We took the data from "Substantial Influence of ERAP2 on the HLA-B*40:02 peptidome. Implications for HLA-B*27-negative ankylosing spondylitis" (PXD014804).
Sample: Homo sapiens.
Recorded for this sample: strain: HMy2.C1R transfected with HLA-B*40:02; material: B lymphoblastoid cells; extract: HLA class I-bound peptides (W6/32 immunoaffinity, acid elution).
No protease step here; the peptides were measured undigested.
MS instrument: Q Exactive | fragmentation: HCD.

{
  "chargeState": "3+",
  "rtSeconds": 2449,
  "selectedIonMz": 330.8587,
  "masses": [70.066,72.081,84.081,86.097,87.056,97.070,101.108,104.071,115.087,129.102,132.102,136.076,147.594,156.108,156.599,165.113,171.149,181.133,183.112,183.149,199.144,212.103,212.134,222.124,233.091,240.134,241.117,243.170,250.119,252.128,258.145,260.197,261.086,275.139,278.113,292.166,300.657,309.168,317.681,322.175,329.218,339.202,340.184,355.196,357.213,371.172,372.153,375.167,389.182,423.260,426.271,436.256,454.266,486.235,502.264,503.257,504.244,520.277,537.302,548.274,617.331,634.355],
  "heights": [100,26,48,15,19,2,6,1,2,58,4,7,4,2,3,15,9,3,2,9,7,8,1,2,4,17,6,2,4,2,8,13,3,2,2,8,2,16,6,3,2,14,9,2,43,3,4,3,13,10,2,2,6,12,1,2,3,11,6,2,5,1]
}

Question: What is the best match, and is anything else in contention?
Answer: KEVPNYKL
ID confidence: 0.99

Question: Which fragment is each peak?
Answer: Imm-P at 70.066; Imm-V at 72.081; Imm-K-17 at 84.081; Imm-L/I at 86.097; Imm-N at 87.056; a1 at 101.108; y1 at 132.102; Imm-Y at 136.076; int(PN) at 212.103; y3^2 at 212.134; b2-18 at 240.134; b2-17 at 241.117; y2-17 at 243.170; int(NY-28) at 250.119; b2 at 258.145; y2 at 260.197; int(NY) at 278.113; int(YK) at 292.166; y5-17^2 at 309.168; y5^2 at 317.681; a3 at 329.218; b3-18 at 339.202; b3-17 at 340.184; b3 at 357.213; int(PNY) at 375.167; y3 at 423.260; a4 at 426.271; b4-18 at 436.256; b4 at 454.266; y4-17 at 520.277; y4 at 537.302; y5-17 at 617.331; y5 at 634.355